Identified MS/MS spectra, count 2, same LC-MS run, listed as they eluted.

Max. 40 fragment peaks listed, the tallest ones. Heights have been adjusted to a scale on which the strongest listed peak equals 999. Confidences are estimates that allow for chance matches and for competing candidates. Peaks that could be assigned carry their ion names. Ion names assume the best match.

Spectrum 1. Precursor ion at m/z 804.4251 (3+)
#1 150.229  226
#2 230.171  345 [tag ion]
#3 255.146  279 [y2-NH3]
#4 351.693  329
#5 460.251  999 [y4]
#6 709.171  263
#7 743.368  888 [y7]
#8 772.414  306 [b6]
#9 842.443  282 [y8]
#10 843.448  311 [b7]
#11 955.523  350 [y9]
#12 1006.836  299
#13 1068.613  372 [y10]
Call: (tmt)-AGSQQAASENGIIIVAPDTSPR
Probability: 90%
Precursor neutral mass: 2410.253 Da

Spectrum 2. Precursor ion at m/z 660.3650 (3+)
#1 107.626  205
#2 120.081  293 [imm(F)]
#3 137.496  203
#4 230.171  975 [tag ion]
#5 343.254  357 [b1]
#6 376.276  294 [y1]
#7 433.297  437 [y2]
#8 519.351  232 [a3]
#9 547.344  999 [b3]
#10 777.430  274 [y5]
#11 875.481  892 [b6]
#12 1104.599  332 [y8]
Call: (tmt)-LGFVNDLDVTQDGK(tmt)
Probability: 90%
Precursor neutral mass: 1978.073 Da

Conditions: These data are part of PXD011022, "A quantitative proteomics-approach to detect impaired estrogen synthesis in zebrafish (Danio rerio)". Origin (species): Danio rerio. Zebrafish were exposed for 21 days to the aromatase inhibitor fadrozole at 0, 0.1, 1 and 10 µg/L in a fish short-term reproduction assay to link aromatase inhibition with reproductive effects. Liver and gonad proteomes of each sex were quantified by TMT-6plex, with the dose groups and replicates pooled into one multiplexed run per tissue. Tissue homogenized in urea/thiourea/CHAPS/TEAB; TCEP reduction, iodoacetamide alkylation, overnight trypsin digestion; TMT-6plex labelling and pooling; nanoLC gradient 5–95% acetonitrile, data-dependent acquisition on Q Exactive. The protease used was trypsin. Mass spectrometer used: Q Exactive.